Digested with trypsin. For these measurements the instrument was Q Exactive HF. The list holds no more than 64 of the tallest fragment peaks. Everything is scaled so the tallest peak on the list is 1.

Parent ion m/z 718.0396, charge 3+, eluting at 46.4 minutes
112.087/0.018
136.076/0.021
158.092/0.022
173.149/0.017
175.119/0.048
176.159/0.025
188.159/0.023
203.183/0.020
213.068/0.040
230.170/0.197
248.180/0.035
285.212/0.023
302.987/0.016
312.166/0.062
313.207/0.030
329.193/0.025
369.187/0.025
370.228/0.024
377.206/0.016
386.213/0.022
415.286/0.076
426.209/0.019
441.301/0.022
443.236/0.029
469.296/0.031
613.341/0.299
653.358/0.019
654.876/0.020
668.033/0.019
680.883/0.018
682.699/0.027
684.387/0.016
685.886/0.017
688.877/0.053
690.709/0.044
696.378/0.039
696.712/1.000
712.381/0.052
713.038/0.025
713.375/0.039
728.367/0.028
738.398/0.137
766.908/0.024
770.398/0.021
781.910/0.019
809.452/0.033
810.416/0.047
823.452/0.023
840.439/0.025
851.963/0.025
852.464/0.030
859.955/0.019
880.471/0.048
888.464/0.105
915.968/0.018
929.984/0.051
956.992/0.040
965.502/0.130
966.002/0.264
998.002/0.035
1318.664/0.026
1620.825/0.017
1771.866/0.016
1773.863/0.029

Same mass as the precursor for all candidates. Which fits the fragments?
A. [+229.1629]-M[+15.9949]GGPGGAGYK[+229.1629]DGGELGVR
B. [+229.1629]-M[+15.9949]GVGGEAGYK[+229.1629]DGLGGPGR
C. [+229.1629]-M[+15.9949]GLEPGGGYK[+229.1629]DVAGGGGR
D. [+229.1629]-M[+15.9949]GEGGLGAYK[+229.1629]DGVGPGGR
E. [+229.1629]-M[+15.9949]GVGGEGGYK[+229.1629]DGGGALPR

B

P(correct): 99%
What each peak is: y1+ +R = 175.119, y3+ +PG = 329.193, y4+ +G = 386.213, y5+ +G = 443.236, y7+ +GL = 613.341, y8+ +D = 728.367, y11++ +GYK[+229.1629] = 653.358, y12++ +A = 688.877, y14++ +GE = 781.910, y15++ +G = 810.416, y16++ +V = 859.955, y17++ +G = 888.464, b1+ +[+229.1629]-M[+15.9949] = 377.206, b11++ = 770.398, y1-NH3+ = 158.092, y3-NH3+ = 312.166, y4-NH3+ = 369.187, y5-NH3+ = 426.209, b2-CH4SO+ = 370.228, b3-CH4SO+ = 469.296, b6-CH4SO+ = 712.381, b8-CH4SO+ = 840.439, p-CH4SO+++ = 696.712, imm. R-NH3 = 112.087, imm. Y = 136.076, intact tag = 230.170